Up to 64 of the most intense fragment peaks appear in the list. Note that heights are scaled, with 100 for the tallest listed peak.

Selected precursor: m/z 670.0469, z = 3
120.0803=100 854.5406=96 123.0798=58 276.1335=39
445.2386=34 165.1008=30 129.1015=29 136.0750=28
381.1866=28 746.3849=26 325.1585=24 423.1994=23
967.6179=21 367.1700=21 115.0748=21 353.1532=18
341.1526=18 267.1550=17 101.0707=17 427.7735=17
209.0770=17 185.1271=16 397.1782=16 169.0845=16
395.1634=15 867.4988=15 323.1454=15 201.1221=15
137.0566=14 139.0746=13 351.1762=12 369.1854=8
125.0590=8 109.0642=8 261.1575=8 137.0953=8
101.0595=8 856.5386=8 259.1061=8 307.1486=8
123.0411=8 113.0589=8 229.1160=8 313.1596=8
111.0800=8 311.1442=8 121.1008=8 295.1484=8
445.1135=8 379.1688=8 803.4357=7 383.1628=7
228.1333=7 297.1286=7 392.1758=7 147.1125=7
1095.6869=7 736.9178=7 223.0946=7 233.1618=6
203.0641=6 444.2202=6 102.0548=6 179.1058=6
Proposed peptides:
- FQFLYDVQLPIVEKIR [90%]
Calculated monoisotopic mass: 2007.1193 Da; Cleavages seen: 6 of 15; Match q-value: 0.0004; Protein: Monofunctional C1-tetrahydrofolate synthase, mitochondrial (Mthfd1l, Q3V3R1); Protein's organism: Mus musculus; Order not shown by the fragments: F1-Q2, Y5-V7, P10-R16
Assigned peaks: y7 854.5406; y7²⁺ 427.7735; y8 967.6179; y9 1095.6869; y12²⁺ 736.9178; b2 276.1335; b3 423.1994; b2-NH3 259.1061; int(LYD) 392.1758; imm Q 101.0707; imm E 102.0548; imm F 120.0803; imm Y 136.0750

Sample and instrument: The study covers Homo sapiens and Mus musculus. The protease used was trypsin. Fragment peaks have been charge-reduced to 1+ wherever their charge could be determined.